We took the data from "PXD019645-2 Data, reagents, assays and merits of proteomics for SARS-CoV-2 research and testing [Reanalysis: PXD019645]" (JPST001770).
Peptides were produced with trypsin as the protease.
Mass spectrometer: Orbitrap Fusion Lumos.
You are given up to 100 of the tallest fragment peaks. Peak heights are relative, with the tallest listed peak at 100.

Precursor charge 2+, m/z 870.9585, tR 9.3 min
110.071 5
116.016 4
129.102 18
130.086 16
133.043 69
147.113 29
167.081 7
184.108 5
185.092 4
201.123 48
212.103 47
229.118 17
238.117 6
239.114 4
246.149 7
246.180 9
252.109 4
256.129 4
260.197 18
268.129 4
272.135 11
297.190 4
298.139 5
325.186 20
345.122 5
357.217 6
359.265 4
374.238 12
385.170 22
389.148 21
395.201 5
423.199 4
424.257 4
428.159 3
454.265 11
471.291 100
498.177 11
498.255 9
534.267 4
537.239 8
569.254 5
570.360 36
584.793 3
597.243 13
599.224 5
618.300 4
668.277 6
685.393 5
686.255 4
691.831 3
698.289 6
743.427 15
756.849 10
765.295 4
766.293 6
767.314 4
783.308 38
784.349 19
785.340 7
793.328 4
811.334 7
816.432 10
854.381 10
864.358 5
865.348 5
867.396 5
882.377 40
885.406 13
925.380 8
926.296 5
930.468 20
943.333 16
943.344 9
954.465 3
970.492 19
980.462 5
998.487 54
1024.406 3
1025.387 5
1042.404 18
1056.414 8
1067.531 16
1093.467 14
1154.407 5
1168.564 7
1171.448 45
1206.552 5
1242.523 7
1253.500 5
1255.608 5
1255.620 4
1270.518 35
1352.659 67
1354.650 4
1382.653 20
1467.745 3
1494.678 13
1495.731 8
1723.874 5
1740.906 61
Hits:
1) RDPGSVGDTIPSAELVK	very likely, 90%
Theoretical neutral mass: 1739.9054 Da | Backbone bonds with an ion: 7 of 16 | Order taken from the database: R1-D2, P3-D8, P11-E14
Peak assignments: y1-H2O 129.102 | y1-NH3 130.086 | y1 147.113 | y2 246.180 | b2 272.135 | y3 359.265 | b13-H2O 2+ 618.300 | b14 2+ 691.831 | y7 743.427 | b8 784.349 | b9-H2O 867.396 | b9 885.406 | a10 970.492 | b10 998.487 | a14 1354.650 | b14 1382.653 | a15 1467.745 | b15 1495.731 | prec 1740.906